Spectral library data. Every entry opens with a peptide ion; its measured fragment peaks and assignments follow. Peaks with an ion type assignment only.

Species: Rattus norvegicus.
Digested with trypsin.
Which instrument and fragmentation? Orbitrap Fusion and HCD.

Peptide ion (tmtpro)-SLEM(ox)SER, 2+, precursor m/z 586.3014
	158.092 <21> <y1-17>
	175.119 <169> <y1>
	304.162 <25> <y2>
	364.252 <27> <a1>
	374.167 <27> <y3-17>
	391.193 <33> <y3>
	392.247 <41> <b1>
	474.231 <96> <y4-64>
	477.335 <20> <a2>
	505.330 <59> <b2>
	554.301 <999> <precursor-64(2+)>
	606.378 <59> <a3>
	634.373 <111> <b3>
Confidence: almost certain, 99%

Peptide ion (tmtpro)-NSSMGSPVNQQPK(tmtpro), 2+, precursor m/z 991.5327
	305.215 <149> <tag ion>
	419.257 <158> <b1>
	451.320 <114> <y1>
	506.289 <65> <b2>
	548.372 <999> <y2>
	567.288 <35> <internal PVNQQ>
	593.321 <130> <b3>
	658.420 <44> <y3-18>
	659.404 <84> <y3-17>
	676.431 <49> <y3>
	696.366 <53> <a4>
	724.361 <87> <b4>
	781.383 <124> <b5>
	787.464 <30> <y4-17>
	840.420 <92> <a6>
	850.406 <61> <b6-18>
	868.414 <316> <b6>
	918.532 <72> <y5>
	982.528 <32> <precursor-18(2+)>
	983.018 <81> <precursor-17(2+)>
	1036.541 <34> <a8>
	1064.535 <92> <b8>
	1097.625 <32> <y7-17>
	1114.654 <99> <y7>
	1178.578 <81> <b9>
	1306.638 <64> <b10>
	1434.695 <80> <b11>
Confidence: almost certain, 99%

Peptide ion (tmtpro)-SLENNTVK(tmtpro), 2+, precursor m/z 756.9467
	305.214 <811> <tag ion>
	392.246 <593> <b1>
	451.320 <999> <y1>
	477.335 <122> <a2>
	505.330 <259> <b2>
	634.373 <514> <b3>
	651.436 <173> <y3>
	747.941 <203> <precursor-18(2+)>
	748.419 <199> <b4>
	765.479 <167> <y4>
	862.458 <604> <b5>
	879.521 <462> <y5>
	1008.563 <115> <y6>
	1062.573 <266> <b7>
	1121.651 <115> <y7>
Confidence: almost certain, 99%